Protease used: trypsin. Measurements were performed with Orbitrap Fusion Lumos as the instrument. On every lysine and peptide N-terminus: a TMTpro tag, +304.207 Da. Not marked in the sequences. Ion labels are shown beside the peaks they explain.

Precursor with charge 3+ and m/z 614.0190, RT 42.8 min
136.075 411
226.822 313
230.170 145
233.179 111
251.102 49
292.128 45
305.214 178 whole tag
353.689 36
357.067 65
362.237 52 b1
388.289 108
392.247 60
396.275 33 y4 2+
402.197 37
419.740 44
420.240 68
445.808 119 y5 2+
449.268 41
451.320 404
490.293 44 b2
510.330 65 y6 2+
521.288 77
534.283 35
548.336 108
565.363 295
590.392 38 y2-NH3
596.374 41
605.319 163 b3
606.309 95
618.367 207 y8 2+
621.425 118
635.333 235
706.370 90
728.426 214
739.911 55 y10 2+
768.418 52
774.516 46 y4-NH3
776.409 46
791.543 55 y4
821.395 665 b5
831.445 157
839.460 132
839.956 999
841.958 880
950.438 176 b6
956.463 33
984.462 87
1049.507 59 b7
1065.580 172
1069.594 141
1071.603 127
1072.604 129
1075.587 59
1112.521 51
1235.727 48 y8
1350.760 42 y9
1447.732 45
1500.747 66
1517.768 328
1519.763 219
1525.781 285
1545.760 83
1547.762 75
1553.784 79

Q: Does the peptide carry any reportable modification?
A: No reportable modification.

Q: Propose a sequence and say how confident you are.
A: GQDSEEVIAKR
Assignment confidence: very strong
Other contenders: n/a

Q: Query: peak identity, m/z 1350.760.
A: m/z 1350.760 corresponds to y9, i.e. the last 9 residues (DSEEVIAKR), charge 1+.

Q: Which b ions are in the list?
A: b1, b2, b3, b5, b6 and b7.

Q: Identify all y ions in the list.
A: y4, y5, y6, y8, y9 and y10.